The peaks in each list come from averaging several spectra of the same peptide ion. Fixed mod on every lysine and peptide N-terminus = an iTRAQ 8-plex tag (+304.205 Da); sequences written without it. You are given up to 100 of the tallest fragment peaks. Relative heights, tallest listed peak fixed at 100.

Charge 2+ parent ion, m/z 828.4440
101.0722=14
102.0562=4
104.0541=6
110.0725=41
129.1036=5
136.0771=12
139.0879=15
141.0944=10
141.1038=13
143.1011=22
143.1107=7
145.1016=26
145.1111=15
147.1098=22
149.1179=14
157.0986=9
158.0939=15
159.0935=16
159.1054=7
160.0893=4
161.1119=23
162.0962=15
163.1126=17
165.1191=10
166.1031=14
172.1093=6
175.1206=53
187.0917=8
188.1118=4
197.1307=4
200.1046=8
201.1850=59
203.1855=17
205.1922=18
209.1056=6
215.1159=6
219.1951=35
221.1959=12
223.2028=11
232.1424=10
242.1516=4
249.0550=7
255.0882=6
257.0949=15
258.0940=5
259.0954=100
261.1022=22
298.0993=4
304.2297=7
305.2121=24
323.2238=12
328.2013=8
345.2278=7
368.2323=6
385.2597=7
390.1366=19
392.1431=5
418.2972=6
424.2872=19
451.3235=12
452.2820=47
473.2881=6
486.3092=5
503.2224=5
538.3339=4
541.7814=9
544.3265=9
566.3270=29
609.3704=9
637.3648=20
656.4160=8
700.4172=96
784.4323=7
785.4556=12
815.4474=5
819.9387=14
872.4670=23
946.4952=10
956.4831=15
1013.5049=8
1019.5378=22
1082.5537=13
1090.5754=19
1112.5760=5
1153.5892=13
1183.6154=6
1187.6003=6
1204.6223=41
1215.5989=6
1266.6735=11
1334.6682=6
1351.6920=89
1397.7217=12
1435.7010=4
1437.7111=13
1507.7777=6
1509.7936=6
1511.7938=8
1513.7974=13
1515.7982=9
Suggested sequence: FNAFGDGVAQLGR
ID confidence: 99%
Modifications: only the fixed ones
Elemental formula: C67[13C]7H114N21[15N]O21
Matched intensity: 35%
Source protein: Putative acyl-CoA thioester hydrolase YbhC (ybhC, P46130)
Protein's organism: Escherichia coli
Residues whose order the peaks leave open: none
Assigned peaks: imm(Q) = 101.0722 | y1-NH3 = 158.0939 | y1 = 175.1206 | y2-NH3 = 215.1159 | y2 = 232.1424 | whole tag = 305.2121 | y3-NH3 = 328.2013 | y3 = 345.2278 | a1 = 424.2872 | b1 = 452.2820 | y4 = 473.2881 | a2 = 538.3339 | y5 = 544.3265 | b2 = 566.3270 | a3 = 609.3704 | b3 = 637.3648 | y7 = 700.4172 | b4 = 784.4323 | y8 = 815.4474 | precursor-NH3 2+ = 819.9387 | y9 = 872.4670 | b6 = 956.4831 | b7 = 1013.5049 | y10 = 1019.5378 | y11 = 1090.5754 | b8 = 1112.5760 | b9 = 1183.6154 | y12-NH3 = 1187.6003 | y12 = 1204.6223

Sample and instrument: The analysed material came from Escherichia coli. Fragmentation used: HCD.